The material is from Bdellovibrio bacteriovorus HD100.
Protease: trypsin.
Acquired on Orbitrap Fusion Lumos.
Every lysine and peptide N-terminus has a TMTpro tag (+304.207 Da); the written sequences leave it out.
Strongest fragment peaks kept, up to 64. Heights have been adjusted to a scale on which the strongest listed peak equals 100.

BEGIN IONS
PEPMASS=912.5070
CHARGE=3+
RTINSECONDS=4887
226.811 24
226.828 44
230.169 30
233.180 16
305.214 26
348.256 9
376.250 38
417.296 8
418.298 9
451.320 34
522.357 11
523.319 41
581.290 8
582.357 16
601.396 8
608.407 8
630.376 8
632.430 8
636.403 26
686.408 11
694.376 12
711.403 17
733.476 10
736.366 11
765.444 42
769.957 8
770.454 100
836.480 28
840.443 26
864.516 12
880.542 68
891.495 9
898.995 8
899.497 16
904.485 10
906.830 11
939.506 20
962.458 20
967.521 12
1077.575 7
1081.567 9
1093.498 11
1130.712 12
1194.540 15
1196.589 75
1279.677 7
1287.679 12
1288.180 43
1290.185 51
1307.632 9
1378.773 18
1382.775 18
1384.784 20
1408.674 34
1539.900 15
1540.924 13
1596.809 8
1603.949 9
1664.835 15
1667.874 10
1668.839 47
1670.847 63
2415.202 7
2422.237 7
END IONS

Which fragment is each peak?
- y1, 451.320
- y2, 582.357
- y3, 711.403
- y4, 840.443
- y5, 939.506
- y6 2+, 686.408
- y8, 1539.900
- y8 2+, 770.454
- b1, 376.250
- b2, 523.319
- b3, 636.403
- b4, 765.444
- b5, 836.480
- b6, 967.521
- b7, 1081.567
- b8, 1196.589
- b11 2+, 898.995
- b14 2+, 1077.575
- y3-NH3, 694.376
- a1, 348.256
- a3, 608.407
- precursor-NH3 3+, 906.830
- internal PAK, 601.396
- tag ion, 305.214
- b11 2+ 13C, 899.497

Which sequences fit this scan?
#1 AFLEAMNDPAKVEEMK (prob. 90%)
Another precursor seems to contribute: LTLTMPETMSIER [z=2] - b3 632.430, b4 733.476, y6 736.366, b5 864.516, y8 962.458, y9 1093.498, y10 1194.540, y11 1307.632, y12 1408.674